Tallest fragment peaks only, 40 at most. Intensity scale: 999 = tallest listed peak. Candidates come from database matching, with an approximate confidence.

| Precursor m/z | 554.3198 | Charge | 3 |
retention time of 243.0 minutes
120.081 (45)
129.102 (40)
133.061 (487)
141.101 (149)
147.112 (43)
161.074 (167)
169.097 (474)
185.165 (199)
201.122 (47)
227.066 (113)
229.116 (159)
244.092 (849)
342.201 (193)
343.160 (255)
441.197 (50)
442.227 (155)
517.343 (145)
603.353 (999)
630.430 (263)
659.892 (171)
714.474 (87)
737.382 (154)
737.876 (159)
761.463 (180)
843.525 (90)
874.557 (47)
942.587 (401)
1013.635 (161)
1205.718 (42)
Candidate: DQVLPSFLMLLTRK [99%]
Elemental formula: C76H129N19O20S | Theoretical neutral mass: 1659.9382 Da | Precursor mass error: -0.4 ppm | Bond coverage: 8 of 13 | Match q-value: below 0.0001 | Protein: DUF5064 domain-containing protein (PP_0998, Q88P55) | Neutral mass: 1659.938 Da | Order not shown by the fragments: D1-Q2, P5-F7, L11-R13
Annotation: {"y10^2": 603.353, "b2": 244.092, "y5": 630.430, "b3": 343.160, "y6": 761.463, "y11^2": 659.892, "y4": 517.343, "b2-NH3": 227.066, "y7": 874.557, "immonium F": 120.081, "y1": 147.112, "y10": 1205.718, "y1-H2O": 129.102}

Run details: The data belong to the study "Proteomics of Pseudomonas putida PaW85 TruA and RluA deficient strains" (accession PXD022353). The sample is from Pseudomonas putida KT2440. The sample: strain: PaW85 (KT2440 isogenic); material: whole cells; genotype: wild type; medium: M9 glucose + casamino acids; time: mid-log phase. For digestion, trypsin was used. Analysis was carried out on LTQ Orbitrap XL.